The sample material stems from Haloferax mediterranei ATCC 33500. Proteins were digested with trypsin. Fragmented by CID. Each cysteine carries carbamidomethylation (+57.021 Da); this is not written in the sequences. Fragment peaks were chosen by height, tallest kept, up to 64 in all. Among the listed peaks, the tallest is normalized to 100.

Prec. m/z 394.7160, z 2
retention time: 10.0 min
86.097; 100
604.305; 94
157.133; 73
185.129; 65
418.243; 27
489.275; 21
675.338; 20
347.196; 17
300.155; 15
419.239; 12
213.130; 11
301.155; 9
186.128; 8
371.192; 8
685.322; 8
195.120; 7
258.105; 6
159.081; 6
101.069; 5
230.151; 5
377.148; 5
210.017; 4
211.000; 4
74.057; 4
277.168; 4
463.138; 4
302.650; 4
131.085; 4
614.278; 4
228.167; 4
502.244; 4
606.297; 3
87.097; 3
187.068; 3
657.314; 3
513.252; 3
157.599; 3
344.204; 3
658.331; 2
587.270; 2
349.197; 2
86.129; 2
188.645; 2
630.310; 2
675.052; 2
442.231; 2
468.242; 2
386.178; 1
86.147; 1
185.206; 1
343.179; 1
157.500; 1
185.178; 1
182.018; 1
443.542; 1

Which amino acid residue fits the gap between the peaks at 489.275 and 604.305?
The distance between the peaks is 115.030, which fits the residue mass of aspartate (D), 115.027.

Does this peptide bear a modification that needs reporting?
No, nothing to report.

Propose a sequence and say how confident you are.
LADAAATR - 99%

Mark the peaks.
y4+ 418.24; y5+ 489.28; y6+ 604.31; y7+ 675.34; b2+ 185.13; b3+ 300.16; b4+ 371.19; b5+ 442.23; y6-NH3+ 587.27; a2+ 157.13; Imm-L/I 86.10

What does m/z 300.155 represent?
The peak at m/z 300.155 is the ion b3+, which here means the first 3 residues (LAD), charge 1+.

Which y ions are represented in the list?
y4, y5, y6 and y7.

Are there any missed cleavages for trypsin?
The peptide contains none.